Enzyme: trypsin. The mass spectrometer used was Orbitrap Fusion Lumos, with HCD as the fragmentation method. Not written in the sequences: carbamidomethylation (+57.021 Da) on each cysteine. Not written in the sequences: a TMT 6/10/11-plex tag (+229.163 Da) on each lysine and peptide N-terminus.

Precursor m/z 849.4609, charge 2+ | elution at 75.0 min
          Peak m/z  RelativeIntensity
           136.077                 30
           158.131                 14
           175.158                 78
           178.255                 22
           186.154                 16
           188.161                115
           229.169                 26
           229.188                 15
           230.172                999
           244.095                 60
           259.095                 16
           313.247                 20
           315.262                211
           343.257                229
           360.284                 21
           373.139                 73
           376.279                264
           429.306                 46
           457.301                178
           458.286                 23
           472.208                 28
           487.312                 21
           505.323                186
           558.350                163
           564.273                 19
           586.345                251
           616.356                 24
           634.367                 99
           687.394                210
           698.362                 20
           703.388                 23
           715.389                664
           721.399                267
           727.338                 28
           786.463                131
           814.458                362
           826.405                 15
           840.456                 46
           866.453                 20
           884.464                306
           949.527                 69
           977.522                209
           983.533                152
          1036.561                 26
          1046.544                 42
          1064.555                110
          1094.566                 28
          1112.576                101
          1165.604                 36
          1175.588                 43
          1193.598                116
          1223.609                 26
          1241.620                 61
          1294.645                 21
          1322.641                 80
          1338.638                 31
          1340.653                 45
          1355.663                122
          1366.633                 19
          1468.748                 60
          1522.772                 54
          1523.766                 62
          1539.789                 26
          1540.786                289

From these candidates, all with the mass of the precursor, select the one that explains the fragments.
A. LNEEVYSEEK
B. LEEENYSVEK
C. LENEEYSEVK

A = LNEEVYSEEK.

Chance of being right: 99%
Peak labels:
376.28 y1
505.32 y2
634.37 y3
721.40 y4
884.46 y5
983.53 y6
1112.58 y7
1241.62 y8
1355.66 y9
343.26 b1
457.30 b2
586.35 b3
715.39 b4
814.46 b5
977.52 b6
1064.56 b7
1193.60 b8
1322.64 b9
487.31 y2-H2O
616.36 y3-H2O
703.39 y4-H2O
866.45 y5-H2O
1094.57 y7-H2O
1223.61 y8-H2O
1338.64 y9-NH3
698.36 b4-NH3
1046.54 b7-H2O
1175.59 b8-H2O
315.26 a1
429.31 a2
558.35 a3
687.39 a4
786.46 a5
949.53 a6
1036.56 a7
1165.60 a8
1294.65 a9
840.46 prec-H2O++
244.10 int(NE)
259.10 int(EE)
373.14 int(NEE)
472.21 int(NEEV)
136.08 immonium Y
230.17 tag ion